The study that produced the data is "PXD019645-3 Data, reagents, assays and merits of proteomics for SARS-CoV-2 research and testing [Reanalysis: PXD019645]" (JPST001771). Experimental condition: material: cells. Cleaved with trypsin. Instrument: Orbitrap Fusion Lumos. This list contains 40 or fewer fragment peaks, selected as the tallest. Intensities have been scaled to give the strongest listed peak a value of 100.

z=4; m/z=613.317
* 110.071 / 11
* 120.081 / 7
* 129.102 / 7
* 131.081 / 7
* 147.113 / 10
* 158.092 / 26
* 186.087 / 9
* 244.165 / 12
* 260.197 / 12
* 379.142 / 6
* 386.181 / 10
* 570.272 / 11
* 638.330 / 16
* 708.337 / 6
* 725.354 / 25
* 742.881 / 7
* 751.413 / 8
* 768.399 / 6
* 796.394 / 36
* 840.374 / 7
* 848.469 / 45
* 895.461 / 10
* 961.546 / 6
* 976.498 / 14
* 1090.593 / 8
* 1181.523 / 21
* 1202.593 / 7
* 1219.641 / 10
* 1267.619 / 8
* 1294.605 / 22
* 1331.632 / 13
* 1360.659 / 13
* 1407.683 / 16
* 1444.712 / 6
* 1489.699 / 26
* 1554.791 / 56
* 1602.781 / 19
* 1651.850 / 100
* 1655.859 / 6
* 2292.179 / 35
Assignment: GTSRPPEAVAAGHEELPLC[+57.0215]FALK
How sure: confident
Alternative assignments: nothing close
Modifications: carbamidomethylation on C19 | Chemical formula: C108H172N30O33S | Theoretical neutral mass: 2449.2424 Da | Intensity explained: 51% | Backbone bonds with an ion: 14 of 22 | Order taken from the database: G1-T2, S3-P5, P6-E7, A11-H13, C19-A21
Fragment annotation:
- 110.071: immonium H
- 120.081: immonium F
- 129.102: y1-H2O+
- 131.081: a2+
- 147.113: y1+
- 260.197: y2+
- 379.142: int(C[+57.0215]FA)
- 638.330: y5+
- 708.337: b7-NH3+
- 725.354: b7+
- 742.881: y13++
- 751.413: y6+
- 768.399: a8+
- 796.394: b8+
- 848.469: y7+
- 895.461: b9+
- 961.546: y8+
- 976.498: y18++
- 1090.593: y9+
- 1219.641: y10+
- 1360.659: b14+
- 1489.699: b15+
- 1602.781: b16+
- 2292.179: y21+